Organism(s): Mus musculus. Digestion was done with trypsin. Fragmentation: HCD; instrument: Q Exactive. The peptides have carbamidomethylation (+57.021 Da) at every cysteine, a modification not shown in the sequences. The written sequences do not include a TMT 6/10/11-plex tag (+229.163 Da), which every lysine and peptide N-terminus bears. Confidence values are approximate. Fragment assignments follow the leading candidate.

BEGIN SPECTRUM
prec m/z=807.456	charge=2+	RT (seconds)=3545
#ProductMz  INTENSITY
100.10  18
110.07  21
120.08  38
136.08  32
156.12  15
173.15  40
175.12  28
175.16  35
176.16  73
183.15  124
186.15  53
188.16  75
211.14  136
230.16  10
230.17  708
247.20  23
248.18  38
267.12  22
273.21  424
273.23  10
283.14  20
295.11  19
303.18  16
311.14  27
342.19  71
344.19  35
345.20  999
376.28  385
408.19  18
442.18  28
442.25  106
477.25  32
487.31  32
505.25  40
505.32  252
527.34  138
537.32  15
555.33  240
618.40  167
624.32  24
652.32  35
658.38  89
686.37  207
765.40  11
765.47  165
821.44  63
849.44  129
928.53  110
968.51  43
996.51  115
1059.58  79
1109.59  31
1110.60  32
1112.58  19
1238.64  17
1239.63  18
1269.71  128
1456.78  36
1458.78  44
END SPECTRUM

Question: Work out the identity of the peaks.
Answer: 120.08 -> immonium F | 136.08 -> immonium Y | 183.15 -> internal PL-CO | 211.14 -> internal PL | 230.17 -> cleaved tag | 267.12 -> internal MY-CO | 283.14 -> internal YF-CO | 295.11 -> internal MY | 311.14 -> internal YF | 342.19 -> internal PLM | 345.20 -> b1 | 376.28 -> y1 | 408.19 -> internal LMY | 442.18 -> internal MYF | 442.25 -> b2 | 487.31 -> y2-H2O | 505.25 -> internal PLMY | 505.32 -> y2 | 527.34 -> a3 | 537.32 -> b3-H2O | 555.33 -> b3 | 618.40 -> y3 | 652.32 -> internal PLMYF | 658.38 -> a4 | 686.37 -> b4 | 765.40 -> internal PLMYFI | 765.47 -> y4 | 821.44 -> a5 | 849.44 -> b5 | 928.53 -> y5 | 968.51 -> a6 | 996.51 -> b6 | 1059.58 -> y6 | 1109.59 -> b7 | 1110.60 -> b7 M+1 | 1238.64 -> b8 | 1239.63 -> b8 M+1 | 1269.71 -> y8

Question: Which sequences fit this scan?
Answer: DPLMYFIEK
Confidence in the match: confident, 99%
Also possible: -

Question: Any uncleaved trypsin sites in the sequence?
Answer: Missed sites: 0.

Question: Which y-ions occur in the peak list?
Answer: y1, y2, y3, y4, y5, y6 and y8.

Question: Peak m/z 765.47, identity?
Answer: Peak at m/z 765.47, assigned y4: the last 4 residues (FIEK), charge 1+.